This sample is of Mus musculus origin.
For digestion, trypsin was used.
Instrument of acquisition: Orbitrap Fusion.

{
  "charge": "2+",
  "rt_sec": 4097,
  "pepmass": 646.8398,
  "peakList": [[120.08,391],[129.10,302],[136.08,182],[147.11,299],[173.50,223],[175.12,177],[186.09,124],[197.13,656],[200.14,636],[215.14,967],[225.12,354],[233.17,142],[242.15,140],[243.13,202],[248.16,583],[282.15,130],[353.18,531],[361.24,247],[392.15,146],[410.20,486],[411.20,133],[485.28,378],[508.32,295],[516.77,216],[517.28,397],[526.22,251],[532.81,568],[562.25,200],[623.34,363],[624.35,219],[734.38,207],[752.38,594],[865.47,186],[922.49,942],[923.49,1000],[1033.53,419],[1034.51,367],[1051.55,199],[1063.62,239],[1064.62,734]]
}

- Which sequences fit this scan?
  {"ELQGLEDFITK": 0.99}

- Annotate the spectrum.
  147.11 y1
248.16 y2
361.24 y3
508.32 y4
623.34 y5
752.38 y6
865.47 y7
922.49 y8
243.13 b2
129.10 y1-H2O
734.38 y6-H2O
1033.53 y9-NH3
516.77 y9-H2O 2+
225.12 b2-H2O
353.18 b3-H2O
410.20 b4-H2O
215.14 a2
186.09 internal-QG
242.15 internal-LQ
392.15 internal-EDF
120.08 Imm-F
923.49 y8 iso1

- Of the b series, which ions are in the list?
  b2.

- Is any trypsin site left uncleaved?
  No.

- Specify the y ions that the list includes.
  y1, y2, y3, y4, y5, y6, y7 and y8.

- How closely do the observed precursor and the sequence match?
  The m/z calculates to 646.8403, so the error is -0.7 ppm.